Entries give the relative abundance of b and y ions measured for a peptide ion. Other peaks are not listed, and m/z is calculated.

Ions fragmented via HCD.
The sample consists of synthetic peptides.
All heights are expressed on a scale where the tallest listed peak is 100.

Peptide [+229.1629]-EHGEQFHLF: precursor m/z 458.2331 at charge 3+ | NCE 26
166.086 34 y1; 248.639 20 b2++; 277.150 9 b3++; 279.170 24 y2
341.672 16 b4++; 359.213 14 b1; 405.701 43 b5++; 416.229 7 y3
479.235 32 b6++; 496.272 15 b2; 547.764 100 b7++; 563.298 9 y4
604.307 8 b8++; 682.336 7 b4; 691.356 6 y5; 810.394 13 b5
877.420 9 y7; 957.463 58 b6

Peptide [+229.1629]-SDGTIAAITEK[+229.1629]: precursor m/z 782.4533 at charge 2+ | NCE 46
317.202 24 b1; 376.276 40 y1; 432.229 72 b2; 489.251 36 b3
505.318 13 y2; 590.298 100 b4; 606.366 20 y3; 703.382 56 b5
719.450 6 y4; 774.419 65 b6; 790.487 6 y5; 845.457 32 b7
861.524 5 y6; 958.541 3 b8

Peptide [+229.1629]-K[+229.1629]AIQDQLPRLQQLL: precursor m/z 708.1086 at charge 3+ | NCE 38
132.102 9 y1; 245.186 9 y2; 294.218 13 b1++; 329.736 31 b2++
386.278 30 b3++; 450.308 22 b4++; 507.821 100 b5++; 571.850 56 b6++
587.428 11 b1; 628.392 41 b7++; 658.465 7 b2; 754.969 4 b9++
770.488 2 y6; 771.549 6 b3; 811.511 4 b10++; 867.541 41 y7
875.541 15 b11++; 939.570 19 b12++; 980.625 7 y8; 996.112 2 b13++
1014.635 9 b5; 1108.684 26 y9; 1142.693 4 b6; 1223.711 9 y10
1255.777 4 b7; 1351.769 7 y11; 1535.890 4 y13

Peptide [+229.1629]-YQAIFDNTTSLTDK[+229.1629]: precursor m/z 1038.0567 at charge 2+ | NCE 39
376.276 100 y1; 393.234 49 b1; 491.303 17 y2; 521.292 63 b2
592.329 81 b3; 705.413 42 b4; 792.466 11 y5; 852.482 10 b5
893.514 8 y6; 967.509 21 b6; 994.562 4 y7; 1081.552 6 b7
1108.605 12 y8; 1182.599 3 b8; 1223.632 5 y9; 1283.647 2 b9
1370.679 10 b10; 1483.763 3 b11; 1554.821 2 y12; 1699.838 2 b13

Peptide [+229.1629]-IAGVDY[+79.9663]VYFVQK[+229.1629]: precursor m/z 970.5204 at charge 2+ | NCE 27
343.254 100 b1; 376.276 66 y1; 414.291 68 b2; 471.313 21 b3
504.334 74 y2; 570.381 40 b4; 603.403 38 y3; 685.408 79 b5
750.471 29 y4; 799.397 4 y11++; 913.534 38 y5; 928.438 16 b6
1012.603 12 y6; 1027.506 31 b7; 1190.570 17 b8; 1255.633 39 y7
1337.638 21 b9; 1370.660 19 y8; 1436.706 23 b10; 1469.728 4 y9
1526.749 22 y10; 1564.765 15 b11; 1597.786 40 y11

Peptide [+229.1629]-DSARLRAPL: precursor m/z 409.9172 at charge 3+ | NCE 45
229.155 82 y2; 300.192 8 y3; 330.187 54 b4++; 345.197 69 b1
386.729 14 b5++; 398.761 3 y7++; 432.229 58 b2; 442.277 100 y8++
464.780 3 b6++; 500.298 3 b7++; 503.266 21 b3; 569.377 22 y5
659.367 1 b4; 772.451 8 b5

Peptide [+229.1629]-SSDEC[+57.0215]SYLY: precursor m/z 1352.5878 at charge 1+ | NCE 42
317.202 25 b1; 404.234 14 b2; 519.261 100 b3; 648.304 33 b4
808.334 19 b5; 895.366 6 b6

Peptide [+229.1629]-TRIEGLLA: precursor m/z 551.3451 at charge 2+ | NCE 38
203.139 44 y2; 331.218 2 b1; 365.226 49 b4++; 393.737 44 b5++
450.279 100 b6++; 487.319 5 b2; 506.821 89 b7++; 729.446 4 b4
771.472 3 y7; 786.467 13 b5; 899.551 33 b6; 1012.635 2 b7

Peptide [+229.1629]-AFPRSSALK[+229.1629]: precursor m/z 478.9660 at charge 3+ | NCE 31
245.184 6 y2++; 301.207 12 b1; 351.218 37 b4++; 376.276 100 y1
394.734 11 b5++; 438.250 8 b6++; 445.785 2 y6++; 448.276 49 b2
473.769 5 b7++; 489.360 61 y2; 494.311 8 y7++; 530.311 14 b8++
545.328 7 b3; 560.397 27 y3; 567.845 14 y8++; 647.429 20 y4
734.461 35 y5

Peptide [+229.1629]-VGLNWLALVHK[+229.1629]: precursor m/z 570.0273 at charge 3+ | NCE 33
257.171 52 y2++; 306.705 16 y3++; 329.239 3 b1; 363.247 11 y4++
376.276 43 y1; 398.766 9 y5++; 455.308 3 y6++; 499.344 7 b3
513.335 100 y2; 548.347 2 y7++; 612.403 44 y3; 613.387 59 b4
666.903 1 b10++; 725.487 21 y4; 796.524 30 y5; 799.466 74 b5
909.608 3 y6; 912.550 17 b6; 983.588 48 b7; 1096.672 20 b8
1195.740 8 b9